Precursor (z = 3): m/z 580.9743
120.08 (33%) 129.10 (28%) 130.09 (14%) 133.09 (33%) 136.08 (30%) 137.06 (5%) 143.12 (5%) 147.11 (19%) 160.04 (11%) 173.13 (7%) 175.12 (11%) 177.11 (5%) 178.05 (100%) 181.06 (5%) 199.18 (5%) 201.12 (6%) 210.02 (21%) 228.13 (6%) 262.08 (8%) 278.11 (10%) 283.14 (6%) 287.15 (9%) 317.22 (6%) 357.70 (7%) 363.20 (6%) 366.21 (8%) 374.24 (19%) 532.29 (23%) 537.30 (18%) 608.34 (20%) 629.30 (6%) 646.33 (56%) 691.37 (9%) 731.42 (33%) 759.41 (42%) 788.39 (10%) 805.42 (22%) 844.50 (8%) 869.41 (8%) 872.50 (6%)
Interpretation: FRLDNLLNM(ox)AYGGIK, probability 0.99
PTMs: oxidation on M9
Chemical formula: C78H125N21O22S
Monoisotopic mass: 1739.9029 Da
Precursor mass error: -1.0 ppm
Bond coverage: 9 of 14
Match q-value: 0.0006
Stretches of unproven order: F1-D4, N8-M9, G13-I14
Identified fragments:
F immonium 120.08
y1-H2O 129.10
y1-NH3 130.09
Y immonium 136.08
y1 147.11
int NL 228.13
int NM(ox) 262.08
int YGG 278.11
b2-NH3 287.15
y3 317.22
y4 374.24
b4 532.29
y5 537.30
y6 608.34
b5-NH3 629.30
b5 646.33
y7-CH4SO 691.37
a6 731.42
b6 759.41
y8-CH4SO 805.42
a7 844.50
y8 869.41
b7 872.50

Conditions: The sample was prepared from Xenopus laevis. Experimental condition: material: oocyte lysate, cross-linked, size-exclusion void-volume fractions; time: stage II oocyte. The digesting enzyme was trypsin. Instrument = Q Exactive.